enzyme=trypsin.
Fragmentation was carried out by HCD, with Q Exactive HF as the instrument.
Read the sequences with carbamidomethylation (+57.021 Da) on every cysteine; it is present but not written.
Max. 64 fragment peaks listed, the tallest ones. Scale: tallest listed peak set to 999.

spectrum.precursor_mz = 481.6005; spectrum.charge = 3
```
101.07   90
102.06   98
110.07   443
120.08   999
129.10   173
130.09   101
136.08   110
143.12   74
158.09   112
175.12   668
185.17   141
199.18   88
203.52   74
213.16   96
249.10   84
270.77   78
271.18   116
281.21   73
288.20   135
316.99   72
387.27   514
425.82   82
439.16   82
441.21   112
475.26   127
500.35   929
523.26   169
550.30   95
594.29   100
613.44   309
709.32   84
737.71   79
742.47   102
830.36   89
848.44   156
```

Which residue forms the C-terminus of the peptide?
Arginine, R.

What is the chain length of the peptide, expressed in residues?
Length: 13 residues.

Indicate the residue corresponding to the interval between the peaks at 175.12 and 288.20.
The observed gap, 113.08, agrees with the residue mass of leucine or isoleucine (L/I), 113.08.

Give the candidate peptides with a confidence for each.
1. KASGNQDEILVIR [0.99]

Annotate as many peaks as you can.
101.07 (imm. Q), 102.06 (imm. E), 158.09 (y1-NH3), 175.12 (y1), 185.17 (internal LV-CO), 213.16 (internal LV), 271.18 (y2-NH3), 288.20 (y2), 387.27 (y3), 441.21 (b5-NH3), 500.35 (y4), 550.30 (y9^2), 613.44 (y5), 742.47 (y6), 830.36 (b8)

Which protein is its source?
dynamin GTPase (DNM1, A0ABI8ADH2), residues 510 to 522.

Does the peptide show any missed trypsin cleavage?
Missed cleavages: 1; C-terminal to K1.